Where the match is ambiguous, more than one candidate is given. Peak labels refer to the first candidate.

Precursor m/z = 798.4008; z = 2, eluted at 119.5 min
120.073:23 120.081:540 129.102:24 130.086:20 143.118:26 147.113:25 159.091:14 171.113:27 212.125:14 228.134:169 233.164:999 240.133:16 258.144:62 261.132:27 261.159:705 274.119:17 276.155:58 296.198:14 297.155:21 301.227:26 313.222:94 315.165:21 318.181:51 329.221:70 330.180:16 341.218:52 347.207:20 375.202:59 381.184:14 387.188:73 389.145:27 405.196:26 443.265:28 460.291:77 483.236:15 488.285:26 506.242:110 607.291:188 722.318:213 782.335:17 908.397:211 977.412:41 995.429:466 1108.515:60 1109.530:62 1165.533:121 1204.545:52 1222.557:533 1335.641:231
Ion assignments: 120.081 imm(F) | 129.102 y1-18 | 130.086 y1-17 | 143.118 internal LG-28 | 147.113 y1 | 159.091 imm(W) | 171.113 internal LG | 228.134 internal LGG | 233.164 a2 | 258.144 y2-18 | 261.159 b2 | 274.119 internal SW | 276.155 y2 | 315.165 internal GGLS | 318.181 internal FLG | 341.218 internal LGGL | 375.202 internal FLGG | 387.188 y3-18 | 389.145 internal SWD | 405.196 y3 | 460.291 a5 | 488.285 b5 | 506.242 y4 | 607.291 y5 | 722.318 y6 | 908.397 y7 | 977.412 y8-18 | 995.429 y8 | 1108.515 y9 | 1165.533 y10 | 1204.545 y11-18 | 1222.557 y11 | 1335.641 y12
First choice: LFLGGLSWDTTEEK 0.99
Elemental formula: C73H110N16O24
Calculated mass: 1594.7879 Da
Precursor error: -0.5 ppm
Intensity explained: 92%
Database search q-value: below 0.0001

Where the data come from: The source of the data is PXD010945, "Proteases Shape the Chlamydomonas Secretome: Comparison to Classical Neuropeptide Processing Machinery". Sample from Chlamydomonas reinhardtii. The sample: material: soluble secretome of mating gametes; extract: SDS-PAGE gel slice, tryptic digest. The proteins underwent trypsin digestion. For these measurements the instrument was Orbitrap Fusion.